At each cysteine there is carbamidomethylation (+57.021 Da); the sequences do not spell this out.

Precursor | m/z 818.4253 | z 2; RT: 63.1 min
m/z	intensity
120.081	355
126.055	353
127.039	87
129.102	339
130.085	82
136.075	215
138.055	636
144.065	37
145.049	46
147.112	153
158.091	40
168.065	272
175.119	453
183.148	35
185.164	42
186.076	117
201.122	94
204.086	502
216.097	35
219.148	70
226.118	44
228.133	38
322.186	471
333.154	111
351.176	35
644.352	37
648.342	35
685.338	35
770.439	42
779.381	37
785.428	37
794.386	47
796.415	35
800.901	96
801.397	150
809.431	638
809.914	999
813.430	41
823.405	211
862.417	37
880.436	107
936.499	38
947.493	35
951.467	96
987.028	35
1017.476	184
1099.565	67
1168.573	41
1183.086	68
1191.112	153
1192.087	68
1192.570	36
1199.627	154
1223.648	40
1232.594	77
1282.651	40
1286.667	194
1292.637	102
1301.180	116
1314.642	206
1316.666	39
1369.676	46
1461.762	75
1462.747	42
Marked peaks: y1 = 175.119, y2 = 322.186, y6 = 823.405, y7 = 936.499, b3 = 333.154, b7 = 813.430, b11 = 1314.642, y10-NH3 = 1286.667, b7-NH3 = 796.415, b10-NH3 = 1168.573, a2 = 158.091, precursor-NH3^2 = 809.914, imm. F = 120.081
Top hit: QGFPNRIPFQEFR, probable, 90%
Modified residues: none | Elemental formula: C76H110N22O19 | Error: +2.6 ppm | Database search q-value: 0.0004 | Precursor neutral mass: 1634.836 Da | Stretches of unproven order: Q1-F3, P4-R6, P8-E11

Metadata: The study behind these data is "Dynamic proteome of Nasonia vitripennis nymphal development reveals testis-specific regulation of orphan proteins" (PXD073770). Source organism: Nasonia vitripennis. The enzyme used for digestion was trypsin. Analysis was carried out on Q Exactive HF.